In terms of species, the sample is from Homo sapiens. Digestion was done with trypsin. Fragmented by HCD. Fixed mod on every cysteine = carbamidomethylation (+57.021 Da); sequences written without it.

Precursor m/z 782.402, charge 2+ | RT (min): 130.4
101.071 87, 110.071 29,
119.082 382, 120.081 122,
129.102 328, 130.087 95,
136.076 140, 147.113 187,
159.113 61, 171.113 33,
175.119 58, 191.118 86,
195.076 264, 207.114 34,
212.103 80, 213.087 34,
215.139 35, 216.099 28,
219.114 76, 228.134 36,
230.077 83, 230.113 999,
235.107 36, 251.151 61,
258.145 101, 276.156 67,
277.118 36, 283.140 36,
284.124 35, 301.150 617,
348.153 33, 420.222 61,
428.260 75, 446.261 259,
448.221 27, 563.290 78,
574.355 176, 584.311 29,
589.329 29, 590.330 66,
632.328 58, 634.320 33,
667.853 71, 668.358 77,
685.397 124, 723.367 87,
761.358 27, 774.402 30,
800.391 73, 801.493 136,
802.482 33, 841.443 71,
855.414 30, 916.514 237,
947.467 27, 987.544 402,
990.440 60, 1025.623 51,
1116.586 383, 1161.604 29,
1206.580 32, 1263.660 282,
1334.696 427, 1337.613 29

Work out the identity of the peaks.
147.113: y1 | 276.156: y2 | 446.261: y4 | 574.355: y5 | 801.493: y7 | 916.514: y8 | 987.544: y9 | 1116.586: y10 | 1263.660: y11 | 632.328: y11++ | 1334.696: y12 | 667.853: y12++ | 230.113: b2 | 301.150: b3 | 448.221: b4 | 990.440: b9 | 129.102: y1-H2O | 130.087: y1-NH3 | 258.145: y2-H2O | 723.367: y13-NH3++ | 212.103: b2-H2O | 213.087: b2-NH3 | 283.140: b3-H2O | 284.124: b3-NH3 | 420.222: a4 | 171.113: internal GL | 191.118: internal AF-CO | 219.114: internal AF | 228.134: internal NL | 230.077: internal DN | 277.118: internal FE | 348.153: internal AFE | 101.071: imm. Q | 120.081: imm. F | 668.358: y12++ 13C

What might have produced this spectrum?
TQAFEADNLKGLEK 99%

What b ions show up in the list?
b2, b3, b4 and b9.